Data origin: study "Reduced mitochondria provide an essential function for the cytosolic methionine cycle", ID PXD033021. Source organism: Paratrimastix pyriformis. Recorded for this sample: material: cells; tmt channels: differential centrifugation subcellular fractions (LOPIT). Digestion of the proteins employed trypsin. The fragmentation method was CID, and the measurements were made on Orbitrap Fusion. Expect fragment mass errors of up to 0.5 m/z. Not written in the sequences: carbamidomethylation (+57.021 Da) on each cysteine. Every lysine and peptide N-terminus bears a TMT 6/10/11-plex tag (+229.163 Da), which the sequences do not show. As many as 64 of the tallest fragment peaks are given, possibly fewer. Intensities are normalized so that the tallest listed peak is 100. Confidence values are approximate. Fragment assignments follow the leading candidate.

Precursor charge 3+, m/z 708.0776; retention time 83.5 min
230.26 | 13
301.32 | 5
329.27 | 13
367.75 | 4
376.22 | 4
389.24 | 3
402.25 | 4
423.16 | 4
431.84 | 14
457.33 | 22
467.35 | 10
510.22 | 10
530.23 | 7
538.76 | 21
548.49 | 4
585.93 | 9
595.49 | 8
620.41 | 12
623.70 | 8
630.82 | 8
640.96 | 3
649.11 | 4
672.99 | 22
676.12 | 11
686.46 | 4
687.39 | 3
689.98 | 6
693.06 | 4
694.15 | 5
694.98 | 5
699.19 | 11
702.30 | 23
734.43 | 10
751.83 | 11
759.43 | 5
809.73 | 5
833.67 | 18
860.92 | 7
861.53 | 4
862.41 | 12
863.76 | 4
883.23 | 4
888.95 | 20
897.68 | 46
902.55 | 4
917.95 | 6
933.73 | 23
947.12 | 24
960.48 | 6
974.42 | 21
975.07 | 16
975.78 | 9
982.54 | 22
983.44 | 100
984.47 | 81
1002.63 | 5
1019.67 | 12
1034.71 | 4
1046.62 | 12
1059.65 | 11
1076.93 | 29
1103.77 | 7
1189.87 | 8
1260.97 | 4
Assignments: {"402.25": "y4", "759.43": "y5 +K", "1019.67": "y7 +PY", "510.22": "y7(2+)", "538.76": "y8(2+) +G", "1189.87": "y9 +I", "595.49": "y9(2+)", "694.98": "y11(2+) +QA", "751.83": "y12(2+) +N", "833.67": "y13(2+) +Y", "897.68": "y14(2+) +Q", "329.27": "b1 +V", "457.33": "b2 +Q", "620.41": "b3 +Y", "734.43": "b4 +N", "862.41": "b5 +Q", "431.84": "b5(2+)", "467.35": "b6(2+) +A", "1046.62": "b7 +I", "1103.77": "b8 +G", "974.42": "b14(2+)", "1002.63": "y7-17", "1059.65": "y8-17", "301.32": "a1", "702.30": "prec-18(3+)"}
Peptide call: VQYNQAIGPYKGGLR
Match confidence: 0.99
Also possible: -
Modified residues: only the fixed ones
Chemical formula: C91[13C]8H158N24[15N]2O25
Precursor error: +0.4 ppm
Matched intensity: 39%
Bonds covered: 11 of 14
Order not fixed by the main ion series: P9-Y10, G12-L14